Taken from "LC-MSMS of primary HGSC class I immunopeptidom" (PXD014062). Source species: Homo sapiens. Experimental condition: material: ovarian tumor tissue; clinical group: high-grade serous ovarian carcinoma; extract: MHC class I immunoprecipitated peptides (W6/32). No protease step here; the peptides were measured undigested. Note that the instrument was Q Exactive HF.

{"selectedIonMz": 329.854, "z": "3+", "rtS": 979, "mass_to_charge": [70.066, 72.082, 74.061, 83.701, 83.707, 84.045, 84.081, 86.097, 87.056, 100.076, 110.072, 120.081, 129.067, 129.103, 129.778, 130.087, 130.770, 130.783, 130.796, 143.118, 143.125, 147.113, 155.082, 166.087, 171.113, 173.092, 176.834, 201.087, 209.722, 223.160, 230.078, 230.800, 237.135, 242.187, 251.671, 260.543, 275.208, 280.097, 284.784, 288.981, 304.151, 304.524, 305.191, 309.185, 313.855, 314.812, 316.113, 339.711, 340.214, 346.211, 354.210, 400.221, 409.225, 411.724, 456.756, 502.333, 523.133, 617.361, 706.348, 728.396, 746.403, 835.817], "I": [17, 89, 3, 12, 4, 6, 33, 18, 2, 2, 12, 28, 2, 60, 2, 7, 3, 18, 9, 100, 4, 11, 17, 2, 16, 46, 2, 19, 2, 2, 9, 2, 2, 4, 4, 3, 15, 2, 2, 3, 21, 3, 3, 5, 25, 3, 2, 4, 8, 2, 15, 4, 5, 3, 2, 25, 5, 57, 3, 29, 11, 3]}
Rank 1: AVAEDGGLKK
Reliability: confident
Theoretical neutral mass: 986.5397 Da
Protein match: DCN1-like protein 5 (DCUN1D5, Q9BTE7)
Location: 15-24
Taxon: Homo sapiens
Order not fixed by the main ion series: A1-V2, G7-L8
Matched peaks: 147.113 y1, 74.061 y1^2+, 275.208 y2, 223.160 y4^2+, 502.333 y5, 251.671 y5^2+, 617.361 y6, 309.185 y6^2+, 746.403 y7, 409.225 y8^2+, 171.113 b2, 129.103 y1-18, 130.087 y1-17, 728.396 y7-18, 400.221 y8-18^2+, 143.118 a2, 173.092 int. AE-28, 201.087 int. AE, 230.078 int. DGG, 242.187 int. LK, 316.113 int. AED, 72.082 immonium V, 84.045 immonium E-18, 84.081 immonium K-17, 86.097 immonium L/I